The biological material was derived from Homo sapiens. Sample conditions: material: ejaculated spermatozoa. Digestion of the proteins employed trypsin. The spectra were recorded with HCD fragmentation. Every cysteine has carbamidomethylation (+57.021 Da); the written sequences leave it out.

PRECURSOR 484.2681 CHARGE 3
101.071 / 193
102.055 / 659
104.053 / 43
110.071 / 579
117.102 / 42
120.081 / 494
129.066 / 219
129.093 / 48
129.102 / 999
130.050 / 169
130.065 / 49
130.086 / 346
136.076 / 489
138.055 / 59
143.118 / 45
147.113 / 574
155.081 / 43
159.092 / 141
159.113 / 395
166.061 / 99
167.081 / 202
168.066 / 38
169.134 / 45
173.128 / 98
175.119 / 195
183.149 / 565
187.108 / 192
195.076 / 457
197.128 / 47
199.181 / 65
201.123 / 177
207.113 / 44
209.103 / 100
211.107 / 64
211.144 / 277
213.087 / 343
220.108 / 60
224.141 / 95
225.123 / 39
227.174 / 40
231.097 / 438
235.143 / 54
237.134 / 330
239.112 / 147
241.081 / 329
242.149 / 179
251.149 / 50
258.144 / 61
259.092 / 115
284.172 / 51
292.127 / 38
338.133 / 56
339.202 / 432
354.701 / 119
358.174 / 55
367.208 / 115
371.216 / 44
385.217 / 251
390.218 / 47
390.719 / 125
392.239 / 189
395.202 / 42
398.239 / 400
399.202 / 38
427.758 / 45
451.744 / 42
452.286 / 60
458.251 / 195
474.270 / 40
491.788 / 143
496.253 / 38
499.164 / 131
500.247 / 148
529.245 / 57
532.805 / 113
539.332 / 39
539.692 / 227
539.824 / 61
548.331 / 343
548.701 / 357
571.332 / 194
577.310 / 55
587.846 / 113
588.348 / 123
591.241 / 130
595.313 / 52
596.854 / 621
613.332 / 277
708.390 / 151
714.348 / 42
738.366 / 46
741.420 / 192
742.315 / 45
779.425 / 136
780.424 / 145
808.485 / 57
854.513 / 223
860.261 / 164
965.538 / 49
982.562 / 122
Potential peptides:
1. EEPLQLKLDTHK [99%]
Theoretical neutral mass: 1449.7827 Da; Precursor error: -0.2 ppm; Backbone bonds with an ion: 10 of 11; Protein match: Cilia- and flagella-associated protein 65 (CFAP65, Q6ZU64); Protein's organism: Homo sapiens; Observed mass: 1449.782 Da
Peak identities: 101.071: Q immonium, 102.055: a(1), 110.071: H immonium, 129.102: y(1)-H2O, 130.086: y(1)-NH3, 147.113: y(1), 231.097: a(2), 241.081: b(2)-H2O, 259.092: b(2), 284.172: y(2), 338.133: b(3)-H2O, 339.202: internal PLQ, 367.208: y(3)-H2O, 371.216: y(6)++, 385.217: y(3), 398.239: y(10)+++, 427.758: y(7)++, 452.286: internal PLQL, 491.788: y(8)++, 500.247: y(4), 539.332: y(9)-H2O++, 539.824: y(9)-NH3++, 548.331: y(9)++, 587.846: y(10)-H2O++, 588.348: y(10)-NH3++, 595.313: y(5)-H2O, 596.854: y(10)++, 613.332: y(5), 741.420: y(6), 854.513: y(7), 965.538: y(8)-NH3, 982.562: y(8)